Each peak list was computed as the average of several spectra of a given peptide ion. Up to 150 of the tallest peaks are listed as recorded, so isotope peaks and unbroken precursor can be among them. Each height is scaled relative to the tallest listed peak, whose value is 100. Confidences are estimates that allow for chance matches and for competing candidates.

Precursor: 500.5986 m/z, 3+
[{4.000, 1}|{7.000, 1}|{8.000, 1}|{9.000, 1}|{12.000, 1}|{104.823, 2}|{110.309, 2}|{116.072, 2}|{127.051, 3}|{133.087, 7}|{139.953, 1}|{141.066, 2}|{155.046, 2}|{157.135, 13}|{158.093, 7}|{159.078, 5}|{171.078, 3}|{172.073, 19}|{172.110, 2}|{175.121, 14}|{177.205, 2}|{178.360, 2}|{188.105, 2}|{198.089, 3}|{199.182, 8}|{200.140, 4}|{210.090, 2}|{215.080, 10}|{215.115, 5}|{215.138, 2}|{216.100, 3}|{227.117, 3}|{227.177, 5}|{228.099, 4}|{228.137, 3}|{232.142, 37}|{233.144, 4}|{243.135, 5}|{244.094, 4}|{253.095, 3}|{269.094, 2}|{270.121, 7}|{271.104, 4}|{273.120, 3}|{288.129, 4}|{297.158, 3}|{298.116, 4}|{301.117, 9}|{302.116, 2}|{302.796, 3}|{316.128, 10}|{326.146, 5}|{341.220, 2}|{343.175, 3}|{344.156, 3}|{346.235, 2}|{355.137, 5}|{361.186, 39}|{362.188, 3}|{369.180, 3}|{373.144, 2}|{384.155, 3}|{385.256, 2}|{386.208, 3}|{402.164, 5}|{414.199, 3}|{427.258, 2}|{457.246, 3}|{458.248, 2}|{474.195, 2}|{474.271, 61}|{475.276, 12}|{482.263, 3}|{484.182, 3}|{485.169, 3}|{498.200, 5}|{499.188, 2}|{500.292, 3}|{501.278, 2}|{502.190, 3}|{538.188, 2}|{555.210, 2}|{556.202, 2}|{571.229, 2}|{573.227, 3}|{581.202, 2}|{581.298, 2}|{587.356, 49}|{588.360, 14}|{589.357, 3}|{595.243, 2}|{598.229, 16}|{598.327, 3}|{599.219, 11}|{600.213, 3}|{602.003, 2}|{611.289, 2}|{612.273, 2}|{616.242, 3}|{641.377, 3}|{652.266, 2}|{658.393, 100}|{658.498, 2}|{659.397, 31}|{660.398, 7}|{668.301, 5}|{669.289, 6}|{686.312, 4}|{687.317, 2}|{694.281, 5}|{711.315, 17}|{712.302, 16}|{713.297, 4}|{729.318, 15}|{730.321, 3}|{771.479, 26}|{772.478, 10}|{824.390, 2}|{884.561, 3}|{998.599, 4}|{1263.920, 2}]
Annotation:
175.121 y1
232.142 y2
361.186 y3
474.271 y4
587.356 y5
658.393 y6
771.479 y7
884.561 y8
998.599 y9
172.073 b2
316.128 b3
616.242 b6
729.318 b7
158.093 y1-NH3
215.115 y2-NH3
343.175 y3-H2O
344.156 y3-NH3
457.246 y4-NH3
155.046 b2-NH3
298.116 b3-H2O
355.137 b4-H2O
484.182 b5-H2O
485.169 b5-NH3
598.229 b6-H2O
711.315 b7-H2O
712.302 b7-NH3
824.390 b8-H2O
288.129 a3
199.182 internal LL-CO
200.140 internal NL-CO
215.138 internal LE-CO
216.100 internal EN-CO
227.177 internal LL
228.137 internal NL
243.135 internal LE
244.094 internal EN
301.117 internal GEN
341.220 internal NLL
414.199 internal GENL
427.258 internal ALLE
233.144 y2 isotope
302.116 internal GEN isotope
362.188 y3 isotope
475.276 y4 isotope
588.360 y5 isotope
589.357 y5 2nd isotope
659.397 y6 isotope
660.398 y6 2nd isotope
713.297 b7-NH3 isotope
730.321 b7 isotope
772.478 y7 isotope
Sequence: GNT[+43.0058]GENLLALLEGR (prob. 99%)
Theoretical neutral mass: 1498.7740 Da | Share of listed intensity explained: 74% | Bonds covered: 11 of 13 | Protein match: Small ribosomal subunit protein uS4 (rpsD, P0A7V8) | Protein positions: 84-97 | Species: Escherichia coli | Residues the ladder does not order: G1-N2, G4-E5

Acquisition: Derived from Escherichia coli. The experiment used HCD for fragmentation.